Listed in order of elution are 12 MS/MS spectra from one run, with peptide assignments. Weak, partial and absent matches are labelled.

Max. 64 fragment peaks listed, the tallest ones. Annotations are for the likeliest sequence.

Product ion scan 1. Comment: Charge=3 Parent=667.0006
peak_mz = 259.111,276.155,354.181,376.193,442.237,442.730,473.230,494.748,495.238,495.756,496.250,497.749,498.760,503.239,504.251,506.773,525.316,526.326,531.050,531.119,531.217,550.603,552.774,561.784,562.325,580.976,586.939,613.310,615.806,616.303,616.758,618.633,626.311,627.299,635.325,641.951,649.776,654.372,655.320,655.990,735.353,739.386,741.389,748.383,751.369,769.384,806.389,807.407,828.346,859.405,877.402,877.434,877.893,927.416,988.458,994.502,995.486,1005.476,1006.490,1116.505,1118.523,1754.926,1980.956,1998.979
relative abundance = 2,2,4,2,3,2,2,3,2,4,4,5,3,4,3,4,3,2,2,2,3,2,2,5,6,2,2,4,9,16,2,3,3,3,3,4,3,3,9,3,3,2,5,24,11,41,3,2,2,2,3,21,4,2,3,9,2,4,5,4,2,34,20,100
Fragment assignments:
y(2) +EK	276.155
y(5) +ASK	562.325
y(7) +GE	748.383
y(8) +E	877.434
y(9) +Q	1005.476
y(9)^2+	503.239
y(11)^2+ +PQ	615.806
y(16)	1754.926
b(7)	769.384
b(9) +PQ	994.502
b(9)^2+	497.749
b(10)^2+ +Q	561.784
b(11)^2+ +E	626.311
y(8)-18	859.405
y(9)-17	988.458
y(10)-17	1116.505
b(4)-18	496.250
b(7)-18	751.369
b(7)-18^2+	376.193
b(10)-18^2+	552.774
a(7)	741.389
prec	1998.979
int(PQQ)	354.181
Candidate: EDLRPSAPQQEGEASKEK
Match confidence: 90%
Formula: C82H135N25O33 | Matched intensity: 67% | Measured neutral mass: 1997.980 Da | Order taken from the database: E1-D2, L3-A7, P8-Q9, G12-E13, A14-K16, E17-K18

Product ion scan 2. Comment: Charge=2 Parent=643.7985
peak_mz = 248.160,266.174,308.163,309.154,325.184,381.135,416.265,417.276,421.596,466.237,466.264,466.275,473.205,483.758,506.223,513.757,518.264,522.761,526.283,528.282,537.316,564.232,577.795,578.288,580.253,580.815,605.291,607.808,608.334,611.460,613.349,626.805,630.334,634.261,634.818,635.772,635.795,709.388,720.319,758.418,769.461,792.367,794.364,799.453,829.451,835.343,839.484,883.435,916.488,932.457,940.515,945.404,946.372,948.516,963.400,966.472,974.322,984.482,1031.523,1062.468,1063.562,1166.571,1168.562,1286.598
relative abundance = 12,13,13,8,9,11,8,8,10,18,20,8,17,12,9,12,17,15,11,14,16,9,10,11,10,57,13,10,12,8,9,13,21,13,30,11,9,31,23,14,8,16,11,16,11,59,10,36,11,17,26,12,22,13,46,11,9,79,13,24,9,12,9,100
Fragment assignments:
y(2) +TK	248.160
y(4) +FA	466.264
y(6) +AA	608.334
y(7) +T	709.388
y(8) +C[Propionamide]	883.435
y(9) +T	984.482
y(9)-18	966.472
Candidate: C[Propionamide]QTC[Propionamide]TAAFATK
Match confidence: 99%
Formula: C53H87N15O18S2 | Matched intensity: 17% | Measured neutral mass: 1285.582 Da | Order taken from the database: C1-Q2, F8-A9, T10-K11

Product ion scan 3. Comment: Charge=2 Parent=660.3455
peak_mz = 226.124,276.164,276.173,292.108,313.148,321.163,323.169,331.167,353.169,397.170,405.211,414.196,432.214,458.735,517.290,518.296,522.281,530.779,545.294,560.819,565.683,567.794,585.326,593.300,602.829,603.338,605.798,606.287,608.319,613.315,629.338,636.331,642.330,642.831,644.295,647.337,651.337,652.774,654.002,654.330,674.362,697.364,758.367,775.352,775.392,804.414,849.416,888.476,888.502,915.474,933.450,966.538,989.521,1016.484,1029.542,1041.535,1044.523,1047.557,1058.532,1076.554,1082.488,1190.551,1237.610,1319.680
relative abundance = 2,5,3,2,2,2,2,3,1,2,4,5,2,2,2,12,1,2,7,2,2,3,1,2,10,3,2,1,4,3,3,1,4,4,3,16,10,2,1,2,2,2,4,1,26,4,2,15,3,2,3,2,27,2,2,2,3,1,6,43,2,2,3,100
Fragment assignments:
y(2) +TR	276.164
y(3) +E	405.211
y(4) +I	518.296
y(5) +E	647.337
y(6) +Q	775.392
y(7) +L	888.476
y(8) +T	989.521
y(9) +S	1076.554
y(10)^2+ +K	602.829
b(3) +DKS	331.167
b(4) +T	432.214
b(5) +L	545.294
b(8) +QEI	915.474
b(9) +E	1044.523
y(6)-17	758.367
y(9)-18	1058.532
b(3)-18	313.148
b(4)-18	414.196
prec-18^2+	651.337
prec	1319.680
Candidate: DKSTLQEIETR
Match confidence: 99%
Formula: C54H94N16O22 | Matched intensity: 76% | Measured neutral mass: 1318.676 Da | Order taken from the database: T10-R11

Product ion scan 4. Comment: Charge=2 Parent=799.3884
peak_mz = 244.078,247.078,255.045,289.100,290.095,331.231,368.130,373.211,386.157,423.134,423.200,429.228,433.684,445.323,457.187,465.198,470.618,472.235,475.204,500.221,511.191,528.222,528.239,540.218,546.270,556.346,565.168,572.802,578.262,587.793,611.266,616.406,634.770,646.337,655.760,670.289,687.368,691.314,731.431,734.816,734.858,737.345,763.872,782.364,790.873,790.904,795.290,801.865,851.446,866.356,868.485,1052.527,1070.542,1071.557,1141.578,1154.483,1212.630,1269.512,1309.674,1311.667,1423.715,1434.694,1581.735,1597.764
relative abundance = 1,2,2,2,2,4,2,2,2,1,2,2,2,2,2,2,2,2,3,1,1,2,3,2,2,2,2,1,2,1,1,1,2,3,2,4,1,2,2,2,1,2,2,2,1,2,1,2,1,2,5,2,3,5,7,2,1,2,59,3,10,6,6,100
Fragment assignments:
y(3) +ALK	331.231
y(6) +TAI	616.406
y(7) +D	731.431
y(8) +H	868.485
y(10) +SD	1070.542
y(11) +A	1141.578
y(12) +A	1212.630
y(13) +P	1309.674
y(14) +N	1423.715
b(2) +C[Propionamide]N	289.100
b(4) +PA	457.187
b(5) +A	528.222
y(8)-17	851.446
y(10)-18	1052.527
y(13)-18^2+	646.337
b(5)-17	511.191
prec-17^2+	790.873
prec	1597.764
Candidate: C[Propionamide]NPAASDHDTAIALK
Match confidence: 99%
Formula: C66H108N20O24S | Matched intensity: 68% | Measured neutral mass: 1596.762 Da | Order taken from the database: S6-D7, T10-I12, A13-K15

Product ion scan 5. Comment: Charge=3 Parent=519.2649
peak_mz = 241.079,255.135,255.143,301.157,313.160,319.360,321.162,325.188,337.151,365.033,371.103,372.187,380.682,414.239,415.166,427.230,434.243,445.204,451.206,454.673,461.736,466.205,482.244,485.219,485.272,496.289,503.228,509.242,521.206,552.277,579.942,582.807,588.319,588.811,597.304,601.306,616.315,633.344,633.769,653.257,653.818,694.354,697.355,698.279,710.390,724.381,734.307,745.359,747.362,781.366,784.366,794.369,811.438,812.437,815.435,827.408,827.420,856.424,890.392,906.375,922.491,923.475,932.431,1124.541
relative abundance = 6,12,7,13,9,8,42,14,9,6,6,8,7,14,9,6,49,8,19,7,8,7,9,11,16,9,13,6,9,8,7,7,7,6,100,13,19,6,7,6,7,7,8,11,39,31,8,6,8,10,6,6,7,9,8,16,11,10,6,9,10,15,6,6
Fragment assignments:
y(2) +C[Propionamide]K	321.162
y(3) +L	434.243
y(4) +Y	597.304
y(5) +I	710.390
y(6) +T	811.438
b(4)	414.239
b(5) +A	485.272
b(6) +M	616.315
b(7) +E	745.359
y(7)-18^2+	461.736
y(9)-18	1124.541
b(3)-18	325.188
a(6)	588.319
int(TQAA)	372.187
Candidate: ITQAAMETIYLC[Propionamide]K
Match confidence: 99%
Formula: C68H114N16O21S2 | Matched intensity: 42% | Measured neutral mass: 1554.773 Da | Order taken from the database: I1-A4, C12-K13

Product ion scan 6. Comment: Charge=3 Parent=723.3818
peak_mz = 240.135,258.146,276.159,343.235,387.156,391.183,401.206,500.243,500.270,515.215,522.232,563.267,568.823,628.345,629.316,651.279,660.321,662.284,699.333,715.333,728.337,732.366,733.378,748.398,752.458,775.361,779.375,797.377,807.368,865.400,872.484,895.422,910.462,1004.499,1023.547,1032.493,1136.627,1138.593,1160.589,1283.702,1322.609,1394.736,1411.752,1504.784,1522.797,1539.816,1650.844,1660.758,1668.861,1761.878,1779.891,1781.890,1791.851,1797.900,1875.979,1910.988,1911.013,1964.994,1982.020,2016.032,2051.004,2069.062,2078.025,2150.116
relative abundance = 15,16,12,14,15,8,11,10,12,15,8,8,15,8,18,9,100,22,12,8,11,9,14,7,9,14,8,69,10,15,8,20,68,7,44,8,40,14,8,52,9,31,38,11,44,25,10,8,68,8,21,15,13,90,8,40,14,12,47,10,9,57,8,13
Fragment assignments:
y(2) +EK	276.159
y(3) +D	391.183
y(5) +TA	563.267
y(6) +P	660.321
y(7) +H	797.377
y(8) +I	910.462
y(9) +I	1023.547
y(10) +L	1136.627
y(10)^2+	568.823
y(11) +F	1283.702
y(12) +Q	1411.752
y(13) +Q	1539.816
y(14) +E	1668.861
y(15) +E	1797.900
y(16) +L	1910.988
y(17) +A	1982.020
y(18) +S	2069.062
b(3) +VSA	258.146
b(5) +LE	500.270
b(6) +E	629.316
b(9) +QQF	1032.493
y(7)-18	779.375
y(12)-17	1394.736
y(13)-17	1522.797
y(14)-18	1650.844
y(15)-18	1779.891
y(17)-17	1964.994
b(3)-18	240.135
a(9)	1004.499
int(SALE)	401.206
Candidate: VSALEEQQFLIIHPTADEK
Match confidence: 99%
Formula: C97H154N24O32 | Matched intensity: 72% | Measured neutral mass: 2167.124 Da | Order taken from the database: T15-A16, E18-K19

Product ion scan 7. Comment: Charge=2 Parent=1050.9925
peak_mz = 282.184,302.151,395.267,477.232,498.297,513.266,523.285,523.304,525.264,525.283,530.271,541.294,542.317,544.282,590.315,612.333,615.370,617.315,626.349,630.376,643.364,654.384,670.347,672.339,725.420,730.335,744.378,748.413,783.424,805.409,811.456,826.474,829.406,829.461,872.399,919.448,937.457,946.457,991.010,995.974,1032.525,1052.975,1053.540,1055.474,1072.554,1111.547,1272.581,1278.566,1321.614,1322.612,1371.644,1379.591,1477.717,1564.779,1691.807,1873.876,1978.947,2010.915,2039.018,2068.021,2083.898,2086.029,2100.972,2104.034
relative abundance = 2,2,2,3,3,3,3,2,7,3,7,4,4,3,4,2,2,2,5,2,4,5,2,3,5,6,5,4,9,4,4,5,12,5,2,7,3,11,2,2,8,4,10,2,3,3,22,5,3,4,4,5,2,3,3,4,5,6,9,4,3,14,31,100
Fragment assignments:
y(11)	1272.581
y(12) +V	1371.644
b(3) +GPF	302.151
b(5) +VE	530.271
b(7) +AE	730.335
b(8) +V	829.406
prec	2100.972
Candidate: GPFVEAEVPDVDLEC[Propionamide]PDAK
Match confidence: 60%
Measured neutral mass: 2099.970 Da

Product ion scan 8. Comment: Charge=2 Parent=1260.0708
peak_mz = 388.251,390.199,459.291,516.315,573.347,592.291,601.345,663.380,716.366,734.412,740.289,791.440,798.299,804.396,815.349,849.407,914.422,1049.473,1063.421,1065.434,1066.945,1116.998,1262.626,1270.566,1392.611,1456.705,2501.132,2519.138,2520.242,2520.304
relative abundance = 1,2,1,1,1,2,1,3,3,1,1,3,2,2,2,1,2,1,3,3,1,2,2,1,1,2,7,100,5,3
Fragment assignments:
y(3) +LQK	388.251
y(4) +A	459.291
y(5) +G	516.315
y(6) +F	663.380
y(7) +A	734.412
y(8) +G	791.440
b(5)	601.345
b(6) +D	716.366
b(8)-18	914.422
prec	2519.138
Candidate: LC[Propionamide]SLLDSEDYNTC[Propionamide]EGAFGALQK
Match confidence: 90%
Formula: C107H167N27O39S2 | Matched intensity: 73% | Measured neutral mass: 2518.127 Da | Order taken from the database: L1-L5, S7-E14, L20-K22

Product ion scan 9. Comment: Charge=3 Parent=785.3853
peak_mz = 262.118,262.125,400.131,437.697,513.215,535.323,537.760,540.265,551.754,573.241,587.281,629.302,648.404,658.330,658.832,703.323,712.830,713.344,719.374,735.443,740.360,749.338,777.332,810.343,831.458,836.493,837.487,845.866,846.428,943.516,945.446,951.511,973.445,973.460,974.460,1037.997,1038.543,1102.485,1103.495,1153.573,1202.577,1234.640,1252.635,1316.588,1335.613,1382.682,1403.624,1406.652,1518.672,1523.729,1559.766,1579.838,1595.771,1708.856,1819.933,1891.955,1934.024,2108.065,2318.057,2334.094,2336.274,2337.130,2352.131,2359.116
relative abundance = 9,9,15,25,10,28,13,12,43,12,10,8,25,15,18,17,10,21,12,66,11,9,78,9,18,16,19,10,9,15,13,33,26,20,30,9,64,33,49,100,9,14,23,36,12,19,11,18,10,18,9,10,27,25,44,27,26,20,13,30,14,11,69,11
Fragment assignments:
y(4)	535.323
y(5) +I	648.404
y(6) +S	735.443
y(7) +T	836.493
y(8) +D	951.511
y(9) +S	1038.543
y(10) +D	1153.573
y(11) +V	1252.635
b(2) +FN	262.118
b(5) +SSH	573.241
b(7) +GF	777.332
b(8)^2+ +P	437.697
b(9) +V	973.445
b(10) +E	1102.485
b(10)^2+	551.754
b(12) +VD	1316.588
b(13) +S	1403.624
b(14) +D	1518.672
b(15)^2+ +T	810.343
y(11)-18	1234.640
y(14)-18	1559.766
y(19)-18^2+	1037.997
a(7)	749.338
int(PVEVD)	540.265
Candidate: FNSSHGFPVEVDSDTSIFQLK
Match confidence: 99%
Formula: C106H156N26O35 | Matched intensity: 48% | Measured neutral mass: 2353.134 Da | Order taken from the database: F1-N2, S3-H5, G6-F7, F18-K21

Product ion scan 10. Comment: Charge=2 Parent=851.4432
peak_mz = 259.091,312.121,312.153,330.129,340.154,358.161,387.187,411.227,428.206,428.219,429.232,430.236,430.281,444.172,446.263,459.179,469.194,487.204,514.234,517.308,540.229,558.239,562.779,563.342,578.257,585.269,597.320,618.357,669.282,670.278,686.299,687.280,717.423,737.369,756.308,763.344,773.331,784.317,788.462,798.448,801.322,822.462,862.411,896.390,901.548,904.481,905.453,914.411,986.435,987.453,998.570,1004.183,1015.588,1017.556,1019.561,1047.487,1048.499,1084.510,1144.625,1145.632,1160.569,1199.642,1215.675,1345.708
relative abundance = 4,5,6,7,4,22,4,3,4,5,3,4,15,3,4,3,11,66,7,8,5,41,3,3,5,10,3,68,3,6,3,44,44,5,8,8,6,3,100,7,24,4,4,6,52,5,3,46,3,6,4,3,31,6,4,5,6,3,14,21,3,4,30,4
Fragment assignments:
y(4)	578.257
y(6) +NA	763.344
y(7) +V	862.411
y(9) +NA	1047.487
y(10) +L	1160.569
b(4)	429.232
b(3)-18	312.153
b(4)-18	411.227
b(8)-18	822.462
y(9) isotope	1048.499
Candidate: DITVILNAVNAEC[Propionamide]QK
Match confidence: 90%
Formula: C72H124N20O25S | Matched intensity: 6% | Measured neutral mass: 1700.872 Da | Order taken from the database: D1-V4, N7-A8, N10-A11, E12-K15

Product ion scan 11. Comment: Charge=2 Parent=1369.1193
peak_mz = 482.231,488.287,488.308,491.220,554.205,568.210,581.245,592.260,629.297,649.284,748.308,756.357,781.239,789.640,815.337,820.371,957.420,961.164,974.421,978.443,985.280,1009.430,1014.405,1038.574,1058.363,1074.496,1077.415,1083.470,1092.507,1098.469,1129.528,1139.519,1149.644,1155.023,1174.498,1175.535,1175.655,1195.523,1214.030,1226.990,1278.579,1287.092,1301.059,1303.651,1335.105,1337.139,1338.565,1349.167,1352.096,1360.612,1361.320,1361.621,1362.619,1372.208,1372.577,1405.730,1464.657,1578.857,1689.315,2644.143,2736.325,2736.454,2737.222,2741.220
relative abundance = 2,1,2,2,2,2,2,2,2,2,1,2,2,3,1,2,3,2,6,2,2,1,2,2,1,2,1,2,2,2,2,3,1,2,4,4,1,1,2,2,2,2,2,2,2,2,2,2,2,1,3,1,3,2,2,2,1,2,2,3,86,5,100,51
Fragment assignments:
y(4)	482.231
y(5) +F	629.297
y(8) +EDT	974.421
y(19)^2+	1155.023
b(5)	592.260
prec-17^2+	1360.612
prec	2737.222
Candidate: ELADYLC[Propionamide]EDAQQLSLEDTFSTM[Oxidation]K
Match confidence: 60%
Measured neutral mass: 2736.224 Da

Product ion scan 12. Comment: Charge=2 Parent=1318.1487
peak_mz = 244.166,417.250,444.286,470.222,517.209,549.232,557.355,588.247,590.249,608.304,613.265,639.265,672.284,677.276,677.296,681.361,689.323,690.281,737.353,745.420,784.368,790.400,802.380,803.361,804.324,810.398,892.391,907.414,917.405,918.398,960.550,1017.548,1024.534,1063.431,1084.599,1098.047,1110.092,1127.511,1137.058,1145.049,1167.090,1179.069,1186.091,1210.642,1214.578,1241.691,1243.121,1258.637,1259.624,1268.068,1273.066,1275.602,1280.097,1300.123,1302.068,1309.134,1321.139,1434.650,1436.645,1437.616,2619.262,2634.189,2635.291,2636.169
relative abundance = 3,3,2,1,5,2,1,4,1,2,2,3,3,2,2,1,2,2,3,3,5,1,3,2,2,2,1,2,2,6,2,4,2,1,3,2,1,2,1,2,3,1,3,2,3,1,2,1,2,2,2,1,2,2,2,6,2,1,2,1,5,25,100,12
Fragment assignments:
y(2) +PK	244.166
y(4) +SL	444.286
y(18)^2+	1024.534
b(4)	517.209
b(5) +A	588.247
b(7) +TL	802.380
b(8) +D	917.405
b(7)-18	784.368
prec	2635.291
Candidate: C[Propionamide]ENVATLDPINFETPEAYISLPK
Match confidence: 90%
Formula: C118H183N27O39S | Matched intensity: 45% | Measured neutral mass: 2634.283 Da | Order taken from the database: C1-V4, T6-L7, P9-I19, S20-L21, P22-K23

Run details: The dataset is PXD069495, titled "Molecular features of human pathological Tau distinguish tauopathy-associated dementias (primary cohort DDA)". Organism: Homo sapiens. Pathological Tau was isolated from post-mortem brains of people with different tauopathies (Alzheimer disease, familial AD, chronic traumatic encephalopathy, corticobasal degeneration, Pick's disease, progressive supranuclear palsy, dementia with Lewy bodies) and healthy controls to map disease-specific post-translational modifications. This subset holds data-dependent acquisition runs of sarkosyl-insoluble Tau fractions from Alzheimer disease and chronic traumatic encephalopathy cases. Sample conditions: material: cerebral cortex; clinical group: chronic traumatic encephalopathy; extract: sarkosyl-insoluble fraction. Digestion protease: trypsin. Data acquired on timsTOF Pro.